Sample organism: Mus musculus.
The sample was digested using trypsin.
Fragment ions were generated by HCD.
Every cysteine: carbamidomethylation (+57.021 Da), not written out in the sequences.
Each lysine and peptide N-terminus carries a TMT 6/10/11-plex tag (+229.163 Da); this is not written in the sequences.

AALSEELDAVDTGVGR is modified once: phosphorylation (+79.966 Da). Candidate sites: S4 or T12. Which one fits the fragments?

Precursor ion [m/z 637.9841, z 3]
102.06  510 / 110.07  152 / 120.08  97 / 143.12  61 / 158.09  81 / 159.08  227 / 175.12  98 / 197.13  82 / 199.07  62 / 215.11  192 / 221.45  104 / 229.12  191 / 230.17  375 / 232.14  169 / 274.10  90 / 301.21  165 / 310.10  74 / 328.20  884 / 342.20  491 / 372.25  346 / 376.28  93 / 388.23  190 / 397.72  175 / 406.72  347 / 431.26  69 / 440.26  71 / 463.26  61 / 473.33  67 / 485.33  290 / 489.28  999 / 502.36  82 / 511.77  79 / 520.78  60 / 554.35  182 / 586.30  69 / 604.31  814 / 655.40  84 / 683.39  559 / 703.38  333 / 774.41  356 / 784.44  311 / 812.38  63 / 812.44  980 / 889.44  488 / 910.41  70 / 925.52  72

The site that agrees with y5 at 489.28, y6 at 604.31 and y9 at 889.44 is S4 and not T12. So it is S4: AALS[Phospho]EELDAVDTGVGR.

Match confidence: 0.99
Annotated peaks: 102.06 -> E immonium; 158.09 -> y1-NH3; 159.08 -> internal-TG; 175.12 -> y1; 215.11 -> y2-NH3; 229.12 -> internal-LD; 230.17 -> intact tag; 232.14 -> y2; 274.10 -> internal-DTG; 301.21 -> b1; 372.25 -> b2; 388.23 -> y4; 485.33 -> b3; 489.28 -> y5; 554.35 -> b4-H3PO4; 586.30 -> y6-H2O; 604.31 -> y6; 683.39 -> b5-H3PO4; 703.38 -> y7; 774.41 -> y8; 812.44 -> b6-H3PO4; 889.44 -> y9; 910.41 -> b6; 925.52 -> b7-H3PO4